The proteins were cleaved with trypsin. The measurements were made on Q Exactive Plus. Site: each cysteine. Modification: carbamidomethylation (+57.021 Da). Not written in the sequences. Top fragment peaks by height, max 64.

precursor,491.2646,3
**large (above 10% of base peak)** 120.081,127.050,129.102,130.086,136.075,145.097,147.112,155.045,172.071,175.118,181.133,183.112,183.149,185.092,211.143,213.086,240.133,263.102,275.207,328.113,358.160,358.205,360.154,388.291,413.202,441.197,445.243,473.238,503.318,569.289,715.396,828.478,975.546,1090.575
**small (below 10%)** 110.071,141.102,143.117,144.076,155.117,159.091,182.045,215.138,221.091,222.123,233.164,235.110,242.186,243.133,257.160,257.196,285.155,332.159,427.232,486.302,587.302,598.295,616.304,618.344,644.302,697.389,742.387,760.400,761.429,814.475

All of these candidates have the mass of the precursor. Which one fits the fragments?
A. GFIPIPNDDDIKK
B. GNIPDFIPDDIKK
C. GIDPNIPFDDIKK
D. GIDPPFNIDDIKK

B

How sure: confident
Peaks accounted for:
172.071	b2
715.396	y6
360.154	internal PDF
129.102	y1-H2O
328.113	internal PDD
120.081	immonium F
155.045	b2-NH3
441.197	internal IPDD
275.207	y2
358.205	y6²⁺
147.112	y1
388.291	y3
503.318	y4
569.289	internal PDDIK
473.238	internal IPDF
130.086	y1-NH3
975.546	y8
828.478	y7
1090.575	y9
618.344	y5
257.160	a3
697.389	y6-H2O
285.155	b3
144.076	a2
257.196	y2-H2O
644.302	b6
616.304	a6